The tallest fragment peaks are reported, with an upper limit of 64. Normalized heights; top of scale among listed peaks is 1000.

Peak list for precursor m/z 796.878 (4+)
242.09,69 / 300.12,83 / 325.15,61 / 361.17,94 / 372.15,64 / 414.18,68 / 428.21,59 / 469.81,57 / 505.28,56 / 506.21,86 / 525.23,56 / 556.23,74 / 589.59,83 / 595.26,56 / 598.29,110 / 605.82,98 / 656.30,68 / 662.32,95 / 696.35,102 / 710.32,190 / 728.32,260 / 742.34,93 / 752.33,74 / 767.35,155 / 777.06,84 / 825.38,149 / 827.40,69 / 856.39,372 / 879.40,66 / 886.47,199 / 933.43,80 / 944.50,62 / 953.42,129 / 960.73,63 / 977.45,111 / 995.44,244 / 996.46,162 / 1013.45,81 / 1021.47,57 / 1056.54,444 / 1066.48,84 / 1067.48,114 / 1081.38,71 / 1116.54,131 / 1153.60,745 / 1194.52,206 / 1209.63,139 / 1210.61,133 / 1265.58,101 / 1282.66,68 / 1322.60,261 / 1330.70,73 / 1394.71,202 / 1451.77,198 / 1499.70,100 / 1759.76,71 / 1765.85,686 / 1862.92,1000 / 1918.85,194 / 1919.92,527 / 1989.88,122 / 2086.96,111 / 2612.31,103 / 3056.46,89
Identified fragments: 1862.92 (y(20)), 1153.60 (y(11)), 1765.85 (y(19)), 1919.92 (y(21)), 1056.54 (y(10)), 856.39 (b(10)), 1322.60 (b(16)), 1194.52 (b(14)), 1394.71 (y(14)), 886.47 (y(8)), 710.32 (b(17)(2+)), 1210.61 (y(12)), 1116.54 (y(25)(2+)), 953.42 (b(11)), 1265.58 (b(15)), 605.82 (y(12)(2+)), 742.34 (b(8)), 3056.46 (y(34)), 1066.48 (b(12)), 777.06 (y(26)(3+)), 300.12 (internal P(+15.99)GE), 372.15 (internal P(+15.99)GGSG), 428.21 (internal P(+15.99)GEK), 525.23 (b(12)-NH3(2+))
Peptide: GAP(+15.99)GEKGEGGPP(+15.99)GAAGPP(+15.99)GGSGP(+15.99)AGPP(+15.99)GP(+15.99)QGVKGER - long shot

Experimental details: organism=Rattus norvegicus. Proteolysis was carried out with trypsin. Run on impact II.